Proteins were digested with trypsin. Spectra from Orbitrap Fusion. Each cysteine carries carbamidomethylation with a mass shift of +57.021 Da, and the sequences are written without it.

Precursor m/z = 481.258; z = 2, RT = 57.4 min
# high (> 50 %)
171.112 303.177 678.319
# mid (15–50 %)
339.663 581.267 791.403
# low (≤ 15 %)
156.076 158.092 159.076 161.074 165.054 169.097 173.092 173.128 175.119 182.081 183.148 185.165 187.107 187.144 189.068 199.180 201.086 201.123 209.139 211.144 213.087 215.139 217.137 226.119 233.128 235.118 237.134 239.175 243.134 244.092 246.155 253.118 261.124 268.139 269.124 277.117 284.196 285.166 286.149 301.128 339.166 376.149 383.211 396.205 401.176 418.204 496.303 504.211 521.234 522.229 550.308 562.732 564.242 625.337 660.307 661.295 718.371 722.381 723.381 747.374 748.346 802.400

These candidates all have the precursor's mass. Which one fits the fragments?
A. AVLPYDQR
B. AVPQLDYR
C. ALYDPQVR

AVLPYDQR, labeled A. b and y ion matches: 10 for A, 4 for B and 1 for C.

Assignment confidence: confident, 99%
Marked peaks: 158.092: y(1)-NH3; 171.112: b(2); 175.119: y(1); 183.148: LP-CO internal; 211.144: LP internal; 233.128: PY-CO internal; 244.092: DQ internal; 261.124: PY internal; 284.196: b(3); 285.166: y(2)-H2O; 286.149: y(2)-NH3; 303.177: y(2); 339.663: y(5)(2+); 376.149: PYD internal; 396.205: y(6)(2+); 401.176: y(3)-NH3; 418.204: y(3); 504.211: PYDQ internal; 564.242: y(4)-NH3; 581.267: y(4); 660.307: y(5)-H2O; 661.295: y(5)-NH3; 678.319: y(5); 791.403: y(6)